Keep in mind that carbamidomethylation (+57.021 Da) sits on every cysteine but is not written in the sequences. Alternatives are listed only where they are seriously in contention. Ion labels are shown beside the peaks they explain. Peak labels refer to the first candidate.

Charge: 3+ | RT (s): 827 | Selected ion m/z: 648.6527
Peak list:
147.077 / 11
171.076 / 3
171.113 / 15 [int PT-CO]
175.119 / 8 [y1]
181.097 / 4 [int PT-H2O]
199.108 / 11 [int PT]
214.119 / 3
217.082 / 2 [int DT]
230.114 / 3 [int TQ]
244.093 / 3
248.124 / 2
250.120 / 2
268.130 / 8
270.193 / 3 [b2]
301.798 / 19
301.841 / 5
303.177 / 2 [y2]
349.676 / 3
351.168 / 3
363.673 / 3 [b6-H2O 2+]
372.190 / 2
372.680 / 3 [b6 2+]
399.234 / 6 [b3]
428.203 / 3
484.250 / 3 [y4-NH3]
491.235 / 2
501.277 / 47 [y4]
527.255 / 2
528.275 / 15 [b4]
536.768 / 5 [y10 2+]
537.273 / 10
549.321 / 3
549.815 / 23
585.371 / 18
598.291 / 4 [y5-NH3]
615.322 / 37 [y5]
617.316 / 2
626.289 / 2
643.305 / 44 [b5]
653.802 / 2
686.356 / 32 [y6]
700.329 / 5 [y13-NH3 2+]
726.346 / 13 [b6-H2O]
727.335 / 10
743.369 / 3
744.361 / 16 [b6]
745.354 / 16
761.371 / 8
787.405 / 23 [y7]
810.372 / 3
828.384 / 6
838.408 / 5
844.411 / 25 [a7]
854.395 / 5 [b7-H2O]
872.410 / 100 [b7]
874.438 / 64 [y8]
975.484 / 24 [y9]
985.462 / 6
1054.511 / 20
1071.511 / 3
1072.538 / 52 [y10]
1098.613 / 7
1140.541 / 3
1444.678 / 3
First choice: RLEEDTQPTSTANPTQR [almost certain]
Modified residues: none | Monoisotopic mass: 1942.9344 Da | Error: +0.9 ppm | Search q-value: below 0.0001 | Protein: FHA domain-containing protein (SMACR_07418, A0A8S8ZI99) | Species: Sordaria macrospora | Precursor neutral mass: 1942.936 Da

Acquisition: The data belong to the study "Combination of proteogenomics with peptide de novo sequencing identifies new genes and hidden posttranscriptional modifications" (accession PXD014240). Sample species: Sordaria macrospora. The sample: strain: R19027 (wild type); genotype: wild type; genome: PRJNA391581; material: mycelium; time: 7 days; medium: BMM liquid medium; method: trypsin digestion, pH 8. Proteolysis was carried out with trypsin.